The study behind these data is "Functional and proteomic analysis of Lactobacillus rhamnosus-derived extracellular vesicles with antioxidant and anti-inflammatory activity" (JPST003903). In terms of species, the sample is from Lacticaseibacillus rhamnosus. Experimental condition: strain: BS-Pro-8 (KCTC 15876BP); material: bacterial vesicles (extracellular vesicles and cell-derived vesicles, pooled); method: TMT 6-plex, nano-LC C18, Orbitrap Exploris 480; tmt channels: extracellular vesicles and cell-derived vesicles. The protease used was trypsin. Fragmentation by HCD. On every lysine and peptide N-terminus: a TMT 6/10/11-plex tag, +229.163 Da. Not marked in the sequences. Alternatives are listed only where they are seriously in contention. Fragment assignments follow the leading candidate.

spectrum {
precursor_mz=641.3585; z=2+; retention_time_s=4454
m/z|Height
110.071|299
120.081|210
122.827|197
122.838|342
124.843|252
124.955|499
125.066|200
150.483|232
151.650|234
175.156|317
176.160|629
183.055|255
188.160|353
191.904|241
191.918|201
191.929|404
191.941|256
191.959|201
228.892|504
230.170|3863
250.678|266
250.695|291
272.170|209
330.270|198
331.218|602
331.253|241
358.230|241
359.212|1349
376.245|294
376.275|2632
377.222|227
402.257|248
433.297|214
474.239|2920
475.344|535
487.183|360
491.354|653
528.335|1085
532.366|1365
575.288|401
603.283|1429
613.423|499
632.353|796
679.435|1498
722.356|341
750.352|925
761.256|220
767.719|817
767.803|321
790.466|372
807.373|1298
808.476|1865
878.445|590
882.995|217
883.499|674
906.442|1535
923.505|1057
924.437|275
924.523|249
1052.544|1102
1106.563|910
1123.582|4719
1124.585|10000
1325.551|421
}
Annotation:
- 376.275: y1 +K
- 475.344: y2 +V
- 532.366: y3 +G
- 679.435: y4 +F
- 808.476: y5 +E
- 923.505: y6 +D
- 359.212: b1 +E
- 474.239: b2 +D
- 603.283: b3 +E
- 750.352: b4 +F
- 807.373: b5 +G
- 906.442: b6 +V
- 790.466: y5-H2O
- 331.218: a1
- 575.288: a3
- 722.356: a4
- 878.445: a6
- 632.353: p-H2O²⁺
- 120.081: Imm-F
- 230.170: tag ion
Candidate peptides:
1. EDEFGVK: high
PTMs: only the fixed ones; Molecular formula: C52[13C]8H94N10[15N]2O18; Theoretical neutral mass: 1280.7018 Da; Precursor error: +0.5 ppm; Matched intensity: 46%; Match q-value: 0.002; Taxon: Lacticaseibacillus rhamnosus; Observed mass: 1280.702 Da; Termini: one end was not made by the enzyme; Residues the ladder does not order: none